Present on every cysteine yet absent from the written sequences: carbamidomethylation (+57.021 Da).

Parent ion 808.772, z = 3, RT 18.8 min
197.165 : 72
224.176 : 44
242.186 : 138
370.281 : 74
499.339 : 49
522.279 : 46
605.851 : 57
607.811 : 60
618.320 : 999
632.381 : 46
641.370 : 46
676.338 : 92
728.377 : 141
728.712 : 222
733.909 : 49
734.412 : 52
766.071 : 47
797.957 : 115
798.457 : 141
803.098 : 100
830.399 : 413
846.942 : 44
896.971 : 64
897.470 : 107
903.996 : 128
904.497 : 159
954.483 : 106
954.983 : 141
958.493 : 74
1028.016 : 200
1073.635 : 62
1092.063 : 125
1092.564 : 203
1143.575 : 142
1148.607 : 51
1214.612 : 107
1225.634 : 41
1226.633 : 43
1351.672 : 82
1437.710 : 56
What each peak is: b(2)-H2O = 224.176, b(2) = 242.186, b(3) = 370.281, b(4)-H2O = 499.339, b(10)^2 = 605.851, y(12)^2 = 607.811, y(6) = 618.320, b(5) = 632.381, b(11)^2 = 641.370, y(13)^2 = 676.338, y(20)^3 = 728.377, y(20)^3 13C = 728.712, b(13)^2 = 733.909, b(13)^2 13C = 734.412, y(21)^3 = 766.071, b(14)^2 = 797.957, b(14)^2 13C = 798.457, prec-NH3^3 = 803.098, y(8) = 830.399, y(17)^2 = 896.971, y(17)^2 13C = 897.470, b(16)^2 = 903.996, b(16)^2 13C = 904.497, y(18)^2 = 954.483, y(18)^2 13C = 954.983, y(9) = 958.493, y(19)^2 = 1028.016, b(9) = 1073.635, y(20)^2 = 1092.063, y(20)^2 13C = 1092.564, y(11) = 1143.575, y(21)^2 = 1148.607, y(12) = 1214.612, y(13) = 1351.672
Peptide: KLKFDTLQVHAGQKPDPTTGSR [0.99]
Modified residues: none
Calculated mass: 2423.2921 Da
Intensity explained: 94%
Cleavages seen: 11 of 21
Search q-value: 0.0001
Taxon: Acetivibrio thermocellus
Observed mass: 2423.294 Da
Residues whose order the peaks leave open: T6-V9, G12-Q13, P15-D16, P17-R22

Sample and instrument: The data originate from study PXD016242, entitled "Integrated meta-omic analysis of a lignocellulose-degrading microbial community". Digestion: trypsin. Fragmentation by HCD; spectra measured on Q Exactive.